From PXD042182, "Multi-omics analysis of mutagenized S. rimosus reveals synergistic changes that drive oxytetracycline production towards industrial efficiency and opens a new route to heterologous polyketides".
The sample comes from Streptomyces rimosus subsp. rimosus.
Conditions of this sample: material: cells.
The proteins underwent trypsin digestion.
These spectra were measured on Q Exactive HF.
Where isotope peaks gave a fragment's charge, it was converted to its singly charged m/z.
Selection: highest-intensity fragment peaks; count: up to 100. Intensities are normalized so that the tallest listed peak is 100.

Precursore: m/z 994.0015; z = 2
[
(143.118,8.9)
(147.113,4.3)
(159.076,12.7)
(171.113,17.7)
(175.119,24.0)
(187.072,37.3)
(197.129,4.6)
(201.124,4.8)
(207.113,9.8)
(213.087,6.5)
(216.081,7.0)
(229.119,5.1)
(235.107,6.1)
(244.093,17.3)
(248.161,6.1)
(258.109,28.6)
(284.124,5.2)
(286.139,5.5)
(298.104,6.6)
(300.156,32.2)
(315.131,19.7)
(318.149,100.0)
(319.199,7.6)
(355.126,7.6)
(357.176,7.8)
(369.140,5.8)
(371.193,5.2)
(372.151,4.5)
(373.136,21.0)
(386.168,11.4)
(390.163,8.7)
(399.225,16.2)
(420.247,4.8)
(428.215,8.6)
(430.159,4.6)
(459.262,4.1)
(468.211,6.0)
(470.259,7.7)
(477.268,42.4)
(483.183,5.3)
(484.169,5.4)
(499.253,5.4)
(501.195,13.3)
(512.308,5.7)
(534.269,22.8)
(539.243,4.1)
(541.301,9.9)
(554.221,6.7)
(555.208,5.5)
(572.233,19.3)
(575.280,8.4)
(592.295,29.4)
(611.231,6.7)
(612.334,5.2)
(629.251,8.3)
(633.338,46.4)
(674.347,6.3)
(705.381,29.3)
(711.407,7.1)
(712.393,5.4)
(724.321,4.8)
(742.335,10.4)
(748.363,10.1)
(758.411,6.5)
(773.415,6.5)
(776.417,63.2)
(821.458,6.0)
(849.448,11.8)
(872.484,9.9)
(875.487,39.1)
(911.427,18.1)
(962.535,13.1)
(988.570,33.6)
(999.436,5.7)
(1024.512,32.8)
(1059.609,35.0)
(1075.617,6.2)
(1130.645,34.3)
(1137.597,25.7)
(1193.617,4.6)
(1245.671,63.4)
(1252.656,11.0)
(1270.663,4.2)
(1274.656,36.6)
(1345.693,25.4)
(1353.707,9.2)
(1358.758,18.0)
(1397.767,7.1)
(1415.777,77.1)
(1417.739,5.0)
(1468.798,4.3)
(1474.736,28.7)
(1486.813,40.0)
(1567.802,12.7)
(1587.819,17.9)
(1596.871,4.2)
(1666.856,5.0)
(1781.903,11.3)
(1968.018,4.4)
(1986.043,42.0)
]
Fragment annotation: [(147.11, "y1"), (248.16, "y2"), (319.20, "y3"), (420.25, "y4"), (477.27, "y5"), (592.30, "y6"), (705.38, "y7"), (776.42, "y8"), (875.49, "y9"), (988.57, "y10"), (1059.61, "y11"), (1130.65, "y12"), (1245.67, "y13"), (1358.76, "y14"), (1415.78, "y15"), (1486.81, "y16"), (187.07, "b2"), (258.11, "b3"), (373.14, "b4"), (501.20, "b5"), (572.23, "b6"), (629.25, "b7"), (742.34, "b8"), (999.44, "b11"), (459.26, "y5-H2O"), (758.41, "y8-H2O"), (1397.77, "y15-H2O"), (1468.80, "y16-H2O"), (1596.87, "y17-H2O"), (355.13, "b4-H2O"), (483.18, "b5-H2O"), (484.17, "b5-NH3"), (554.22, "b6-H2O"), (555.21, "b6-NH3"), (159.08, "a2"), (143.12, "int. GL-CO"), (171.11, "int. GL"), (201.12, "int. LD-CO"), (229.12, "int. LD"), (244.09, "int. DQ"), (286.14, "int. GLD"), (300.16, "int. LDA"), (315.13, "int. ADQ"), (357.18, "int. AGLD"), (371.19, "int. LDAA"), (372.15, "int. DQAG"), (386.17, "int. AADQ"), (399.23, "int. VALD")]
Leading candidate: DAADQAGLDAALVALDGTATK
Certainty: 0.99
Alternatives: none
PTMs: none
Molecular formula: C83H139N23O33
Calculated monoisotopic mass: 1985.9906 Da
Mass error: -1.1 ppm
Matched intensity: 56%
Cleavages seen: 19 of 20
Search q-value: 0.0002
Precursor neutral mass: 1985.988 Da
Residues whose order the peaks leave open: D1-A2